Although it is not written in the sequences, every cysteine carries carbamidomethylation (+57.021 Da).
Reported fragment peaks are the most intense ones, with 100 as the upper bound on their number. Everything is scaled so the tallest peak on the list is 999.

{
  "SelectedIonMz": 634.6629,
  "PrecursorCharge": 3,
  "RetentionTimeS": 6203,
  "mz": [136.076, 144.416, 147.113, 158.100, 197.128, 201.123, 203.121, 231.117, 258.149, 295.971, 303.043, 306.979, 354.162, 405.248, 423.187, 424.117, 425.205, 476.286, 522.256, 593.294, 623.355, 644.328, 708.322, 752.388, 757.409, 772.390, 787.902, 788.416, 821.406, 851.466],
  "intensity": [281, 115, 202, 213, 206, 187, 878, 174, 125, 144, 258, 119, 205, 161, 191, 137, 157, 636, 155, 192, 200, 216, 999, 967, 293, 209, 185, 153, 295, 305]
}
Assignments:
* 147.113 = y1
* 203.121 = a2
* 231.117 = b2
* 258.149 = y2-H2O
* 405.248 = int. PPPL
* 423.187 = y3
* 476.286 = int. PPPLA
* 522.256 = y4
* 593.294 = y5
* 623.355 = int. PPPLAF
* 708.322 = y6
* 757.409 = y7-CH4SO
* 787.902 = y14++
* 821.406 = y7
Proposed peptide: MVPPPLAFEVLDAVM(ox)EK
Assignment confidence: firm
Next best: n/a
Mods: oxidation on M15 | Chemical formula: C87H140N18O25S2 | Monoisotopic mass: 1900.9678 Da | Mass error: -0.5 ppm | Matched intensity: 55% | Bonds covered: 8 of 16 | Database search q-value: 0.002

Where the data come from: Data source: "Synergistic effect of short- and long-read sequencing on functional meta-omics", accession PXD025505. Recorded for this sample: organism: human gut metagenome; material: feces; clinical group: healthy; extract: protein fraction from sequential DNA/RNA/protein extraction, in-gel tryptic digest. The protease used was trypsin. Spectra from Q Exactive HF.